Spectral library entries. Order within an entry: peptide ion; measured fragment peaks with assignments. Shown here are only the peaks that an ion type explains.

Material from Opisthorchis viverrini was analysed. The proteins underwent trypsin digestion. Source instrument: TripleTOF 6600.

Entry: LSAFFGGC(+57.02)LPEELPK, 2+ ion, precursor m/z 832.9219
#1 120.081 (200) F immonium
#2 244.166 (313) y2
#3 357.243 (163) y3
#4 401.222 (100) b4-H2O
#5 548.278 (100) b5-H2O
#6 566.307 (227) b5
#7 825.469 (192) y7
#8 953.456 (250) b9
#9 1042.519 (451) y9
#10 1099.553 (999) y10
#11 1246.622 (647) y11
#12 1393.675 (250) y12
Estimated probability: 0.99

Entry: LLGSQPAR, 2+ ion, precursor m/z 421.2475
#1 199.179 (403) a2
#2 227.175 (238) b2
#3 284.192 (18) b3
#4 326.178 (12) y3-NH3
#5 343.206 (79) y3
#6 371.236 (10) b4
#7 471.267 (51) y4
#8 481.269 (22) b5-H2O
#9 499.288 (34) b5
#10 558.290 (42) y5
#11 598.299 (17) y6-NH3
#12 615.318 (999) y6
#13 710.402 (14) y7-H2O
#14 728.406 (65) y7
#15 841.482 (265) prec
Estimated probability: 0.99

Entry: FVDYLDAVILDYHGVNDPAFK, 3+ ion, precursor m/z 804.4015
#1 120.081 (866) F immonium
#2 219.149 (999) a2
#3 247.142 (523) b2
#4 279.096 (115) int(DY)
#5 362.165 (466) b3
#6 392.180 (181) int(DYL)
#7 462.263 (692) y4
#8 497.235 (297) a4
#9 525.231 (159) b4
#10 638.308 (109) b5
#11 688.347 (99) y12(2+)
#12 691.342 (130) y6
#13 744.883 (117) y13(2+)
#14 753.341 (110) b6
#15 847.422 (335) y8
#16 887.439 (400) y16(2+)
#17 943.974 (345) y17(2+)
#18 984.486 (148) y9
#19 1025.500 (191) y18(2+)
#20 1083.020 (603) y19(2+)
#21 1147.550 (117) y10
#22 1262.591 (265) y11
#23 1375.667 (254) y12
#24 1488.748 (249) y13
#25 1587.797 (265) y14
#26 1658.817 (194) y15
Estimated probability: 0.99